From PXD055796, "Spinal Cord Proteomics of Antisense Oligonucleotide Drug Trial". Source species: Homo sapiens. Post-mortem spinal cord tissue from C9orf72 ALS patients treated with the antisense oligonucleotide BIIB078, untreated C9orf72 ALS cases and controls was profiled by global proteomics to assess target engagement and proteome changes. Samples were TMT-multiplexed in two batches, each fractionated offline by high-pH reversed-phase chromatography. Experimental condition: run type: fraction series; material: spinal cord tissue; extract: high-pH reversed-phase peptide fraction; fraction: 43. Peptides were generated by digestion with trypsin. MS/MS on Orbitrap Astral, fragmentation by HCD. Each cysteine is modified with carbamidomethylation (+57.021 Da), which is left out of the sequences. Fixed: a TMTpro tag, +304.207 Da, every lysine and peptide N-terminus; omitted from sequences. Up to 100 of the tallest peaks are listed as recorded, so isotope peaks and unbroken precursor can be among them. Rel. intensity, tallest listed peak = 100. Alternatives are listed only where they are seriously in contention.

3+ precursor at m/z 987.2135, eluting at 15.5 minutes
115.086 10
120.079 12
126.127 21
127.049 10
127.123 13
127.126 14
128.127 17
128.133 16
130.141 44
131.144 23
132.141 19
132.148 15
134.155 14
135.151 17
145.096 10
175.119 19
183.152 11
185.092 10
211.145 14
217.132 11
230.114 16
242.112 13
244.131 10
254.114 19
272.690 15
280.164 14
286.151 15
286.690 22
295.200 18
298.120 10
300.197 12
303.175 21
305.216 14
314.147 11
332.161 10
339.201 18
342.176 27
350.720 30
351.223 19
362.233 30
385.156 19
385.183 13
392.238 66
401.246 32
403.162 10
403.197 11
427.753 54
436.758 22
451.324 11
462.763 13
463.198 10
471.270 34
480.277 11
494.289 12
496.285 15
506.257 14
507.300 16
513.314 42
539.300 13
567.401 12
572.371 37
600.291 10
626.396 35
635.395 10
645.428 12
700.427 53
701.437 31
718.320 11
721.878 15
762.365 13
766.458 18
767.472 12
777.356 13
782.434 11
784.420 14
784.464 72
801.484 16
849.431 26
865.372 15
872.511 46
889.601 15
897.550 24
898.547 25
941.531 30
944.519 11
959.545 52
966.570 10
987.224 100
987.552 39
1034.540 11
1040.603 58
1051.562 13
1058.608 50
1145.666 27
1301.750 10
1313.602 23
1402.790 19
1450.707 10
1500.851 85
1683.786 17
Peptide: GPLQTASVSPSMPFSASLLGTLPIGAR
Confidence: secure, 99%
Calculated mass: 2958.6173 Da; Error: +0.5 ppm; Explained intensity: 46%; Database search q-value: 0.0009; Protein: Zinc finger CCCH domain-containing protein 7A (ZC3H7A, Q8IWR0); Residues: 308-334; Species: Homo sapiens
Interpreted peaks:
- 175.119: y1
- 303.175: y3
- 513.314: y5
- 626.396: y6
- 784.464: y8
- 897.550: y9
- 1402.790: y14
- 362.233: b1
- 572.371: b3
- 700.427: b4
- 801.484: b5
- 872.511: b6
- 959.545: b7
- 1058.608: b8
- 286.151: y3-NH3
- 496.285: y5-NH3
- 766.458: y8-H2O
- 941.531: b7-H2O
- 1040.603: b8-H2O
- 314.147: internal PFS-H2O
- 332.161: internal PFS
- 339.201: internal PLQ
- 403.162: internal SPSM
- 403.197: internal PFSA
- 463.198: internal SMPF
- 120.079: imm F
- 126.127: tag reporter
- 127.123: tag reporter
- 127.126: tag reporter
- 128.127: tag reporter
- 128.133: tag reporter
- 130.141: tag reporter
- 131.144: tag reporter
- 132.141: tag reporter
- 132.148: tag reporter
- 134.155: tag reporter
- 135.151: tag reporter
- 701.437: b4 isotope
- 898.547: y9 isotope